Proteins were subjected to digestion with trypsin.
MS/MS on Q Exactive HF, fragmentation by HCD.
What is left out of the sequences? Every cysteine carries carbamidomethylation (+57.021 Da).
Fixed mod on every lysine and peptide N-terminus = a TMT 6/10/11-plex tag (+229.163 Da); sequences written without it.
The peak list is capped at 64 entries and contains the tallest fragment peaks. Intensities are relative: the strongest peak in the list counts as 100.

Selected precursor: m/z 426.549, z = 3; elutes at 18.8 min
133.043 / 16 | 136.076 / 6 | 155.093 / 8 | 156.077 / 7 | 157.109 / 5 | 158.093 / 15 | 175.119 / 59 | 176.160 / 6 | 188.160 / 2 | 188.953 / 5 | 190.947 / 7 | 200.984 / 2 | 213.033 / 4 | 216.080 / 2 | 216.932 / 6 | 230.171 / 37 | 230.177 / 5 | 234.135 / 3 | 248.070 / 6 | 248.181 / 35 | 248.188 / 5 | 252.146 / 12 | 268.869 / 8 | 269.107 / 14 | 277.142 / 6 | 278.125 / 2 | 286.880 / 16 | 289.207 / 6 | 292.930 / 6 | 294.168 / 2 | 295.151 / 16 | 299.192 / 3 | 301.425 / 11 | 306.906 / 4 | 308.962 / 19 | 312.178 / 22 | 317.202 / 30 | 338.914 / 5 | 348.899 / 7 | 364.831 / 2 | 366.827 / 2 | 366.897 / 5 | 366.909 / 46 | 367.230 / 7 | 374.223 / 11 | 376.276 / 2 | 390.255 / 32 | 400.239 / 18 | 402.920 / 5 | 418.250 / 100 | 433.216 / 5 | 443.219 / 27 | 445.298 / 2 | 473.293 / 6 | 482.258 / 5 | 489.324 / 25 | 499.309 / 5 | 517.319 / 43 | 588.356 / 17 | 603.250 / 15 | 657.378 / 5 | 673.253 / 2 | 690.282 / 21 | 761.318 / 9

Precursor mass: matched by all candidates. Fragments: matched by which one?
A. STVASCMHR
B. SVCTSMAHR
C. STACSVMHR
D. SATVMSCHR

Choose A, STVASCMHR.

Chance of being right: 0.99
Explained peaks: 175.119 = y(1) | 312.178 = y(2) | 443.219 = y(3) | 603.250 = y(4) | 690.282 = y(5) | 761.318 = y(6) | 317.202 = b(1) | 418.250 = b(2) | 517.319 = b(3) | 588.356 = b(4) | 157.109 = y(1)-18 | 158.093 = y(1)-17 | 294.168 = y(2)-18 | 295.151 = y(2)-17 | 673.253 = y(5)-17 | 400.239 = b(2)-18 | 499.309 = b(3)-18 | 657.378 = b(5)-18 | 289.207 = a(1) | 390.255 = a(2) | 489.324 = a(3) | 248.070 = int(SC) | 269.107 = int(MH) | 133.043 = imm(C(cam)) | 230.171 = cleaved tag